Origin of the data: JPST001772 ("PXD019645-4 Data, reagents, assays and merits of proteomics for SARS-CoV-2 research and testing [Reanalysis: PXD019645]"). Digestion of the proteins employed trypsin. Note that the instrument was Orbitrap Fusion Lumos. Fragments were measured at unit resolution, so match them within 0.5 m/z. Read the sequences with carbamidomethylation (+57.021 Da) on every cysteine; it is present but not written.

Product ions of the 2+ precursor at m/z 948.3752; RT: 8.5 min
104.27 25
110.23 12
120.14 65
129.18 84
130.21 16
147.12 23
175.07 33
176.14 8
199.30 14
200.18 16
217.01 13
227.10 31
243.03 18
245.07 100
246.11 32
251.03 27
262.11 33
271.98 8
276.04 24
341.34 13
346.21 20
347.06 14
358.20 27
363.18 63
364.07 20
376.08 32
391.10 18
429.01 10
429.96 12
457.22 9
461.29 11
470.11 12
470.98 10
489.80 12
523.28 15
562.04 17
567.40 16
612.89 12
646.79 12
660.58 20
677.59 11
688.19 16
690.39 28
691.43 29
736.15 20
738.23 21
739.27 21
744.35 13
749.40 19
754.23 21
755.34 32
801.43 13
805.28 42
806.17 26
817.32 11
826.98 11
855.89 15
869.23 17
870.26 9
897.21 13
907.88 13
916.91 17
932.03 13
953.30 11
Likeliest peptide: EDMFKDNFDEM(ox)DTSR - secure
Elemental formula: C77H114N20O32S2
Error: +0.5 ppm
Backbone bonds with an ion: 8 of 14
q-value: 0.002
Observed mass: 1894.736 Da
Stretches of unproven order: E1-D2, K5-F8, E10-D12
Interpreted peaks:
m/z 120.14: immonium F
m/z 175.07: y1
m/z 217.01: a2
m/z 227.10: b2-H2O
m/z 245.07: b2
m/z 262.11: y2
m/z 363.18: y3
m/z 364.07: y3 iso1
m/z 376.08: b3
m/z 523.28: b4
m/z 738.23: a6
m/z 754.23: y6
m/z 869.23: y7
m/z 870.26: y7 iso1